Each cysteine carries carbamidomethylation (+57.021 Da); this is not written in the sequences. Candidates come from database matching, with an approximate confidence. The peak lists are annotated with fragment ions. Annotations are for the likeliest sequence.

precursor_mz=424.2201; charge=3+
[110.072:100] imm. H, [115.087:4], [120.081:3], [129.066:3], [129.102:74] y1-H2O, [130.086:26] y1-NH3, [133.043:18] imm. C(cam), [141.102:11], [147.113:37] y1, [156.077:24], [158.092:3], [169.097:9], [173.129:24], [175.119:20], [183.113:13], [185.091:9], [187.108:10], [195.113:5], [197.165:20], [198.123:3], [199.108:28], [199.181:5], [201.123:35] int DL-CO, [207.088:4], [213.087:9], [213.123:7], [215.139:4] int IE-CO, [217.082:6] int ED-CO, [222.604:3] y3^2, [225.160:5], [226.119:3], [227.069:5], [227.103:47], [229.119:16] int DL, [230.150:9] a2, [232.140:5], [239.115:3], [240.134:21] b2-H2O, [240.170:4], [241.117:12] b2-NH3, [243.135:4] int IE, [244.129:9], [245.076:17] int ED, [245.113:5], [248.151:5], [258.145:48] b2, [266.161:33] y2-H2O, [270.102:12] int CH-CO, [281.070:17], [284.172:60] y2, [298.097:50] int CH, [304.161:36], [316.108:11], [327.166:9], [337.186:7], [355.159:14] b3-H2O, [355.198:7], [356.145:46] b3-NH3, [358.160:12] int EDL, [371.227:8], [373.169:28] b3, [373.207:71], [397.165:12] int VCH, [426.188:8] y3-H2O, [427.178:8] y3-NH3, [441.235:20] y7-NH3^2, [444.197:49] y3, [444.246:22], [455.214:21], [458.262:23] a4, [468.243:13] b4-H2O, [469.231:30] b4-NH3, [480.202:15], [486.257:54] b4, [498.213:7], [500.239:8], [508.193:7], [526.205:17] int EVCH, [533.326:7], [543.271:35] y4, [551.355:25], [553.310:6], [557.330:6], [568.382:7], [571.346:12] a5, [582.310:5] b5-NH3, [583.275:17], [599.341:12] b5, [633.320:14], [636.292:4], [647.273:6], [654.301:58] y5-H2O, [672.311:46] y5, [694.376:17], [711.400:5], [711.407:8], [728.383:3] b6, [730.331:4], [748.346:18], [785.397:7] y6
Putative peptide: KEDLIEVCHK
Match probability: 99%
Formula: C54H91N15O18S; Theoretical neutral mass: 1269.6387 Da; Error: -0.2 ppm; Intensity explained: 61%; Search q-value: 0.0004

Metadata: The study's record names Spodoptera frugiperda and Trichoplusia ni. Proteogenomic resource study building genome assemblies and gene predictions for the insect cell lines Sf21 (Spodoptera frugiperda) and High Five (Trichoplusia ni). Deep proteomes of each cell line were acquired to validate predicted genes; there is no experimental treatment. Experimental condition: strain: Sf21; material: cells; extract: tryptic peptides, high pH reversed-phase prefractionated; method: MaxQuant Andromeda peak list, HCD FTMS. Peptides were generated by digestion with trypsin. Peaks come from MaxQuant's processed lists, in which most multiply charged fragments are given as 1+.